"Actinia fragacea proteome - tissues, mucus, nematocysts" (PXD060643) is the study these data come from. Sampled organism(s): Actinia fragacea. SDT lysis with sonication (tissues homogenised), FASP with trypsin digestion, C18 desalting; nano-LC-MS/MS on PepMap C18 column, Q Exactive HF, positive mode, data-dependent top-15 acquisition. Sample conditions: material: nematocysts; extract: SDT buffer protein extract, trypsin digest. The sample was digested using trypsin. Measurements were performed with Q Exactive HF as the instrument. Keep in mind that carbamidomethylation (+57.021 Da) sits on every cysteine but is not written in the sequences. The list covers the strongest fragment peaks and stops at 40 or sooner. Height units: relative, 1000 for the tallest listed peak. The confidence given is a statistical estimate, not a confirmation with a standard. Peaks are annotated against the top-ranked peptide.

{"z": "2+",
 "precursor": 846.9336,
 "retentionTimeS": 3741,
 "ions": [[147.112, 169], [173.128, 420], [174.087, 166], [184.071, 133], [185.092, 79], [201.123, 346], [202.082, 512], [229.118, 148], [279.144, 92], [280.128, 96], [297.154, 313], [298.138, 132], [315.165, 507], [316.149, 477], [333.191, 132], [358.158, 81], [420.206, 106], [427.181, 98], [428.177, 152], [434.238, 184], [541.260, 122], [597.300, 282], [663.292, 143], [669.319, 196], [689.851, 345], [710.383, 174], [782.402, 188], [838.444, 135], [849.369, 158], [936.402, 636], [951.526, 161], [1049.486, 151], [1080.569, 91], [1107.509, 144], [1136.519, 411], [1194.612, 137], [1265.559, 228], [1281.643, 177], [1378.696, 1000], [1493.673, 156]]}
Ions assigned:
m/z 147.112: y1
m/z 333.191: y2
m/z 434.238: y3
m/z 597.300: y4
m/z 710.383: y5
m/z 838.444: y6
m/z 951.526: y7
m/z 1080.569: y8
m/z 1194.612: y9
m/z 1281.643: y10
m/z 1378.696: y11
m/z 689.851: y11++
m/z 202.082: b2
m/z 315.165: b3
m/z 184.071: b2-H2O
m/z 297.154: b3-H2O
m/z 298.138: b3-NH3
m/z 174.087: a2
m/z 173.128: int(SL-CO)
m/z 185.092: int(PS)
m/z 201.123: int(SL)
m/z 428.177: int(PSNE)
m/z 541.260: int(PSNEL)
m/z 669.319: int(PSNELQ)
Suggested sequence: NSLPSNELQIYTWK
Probability: 0.99
Theoretical neutral mass: 1691.8519 Da; Precursor error: +0.4 ppm; Intensity explained: 65%; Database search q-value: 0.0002; Neutral mass: 1691.853 Da; Residues the ladder does not order: N1-S2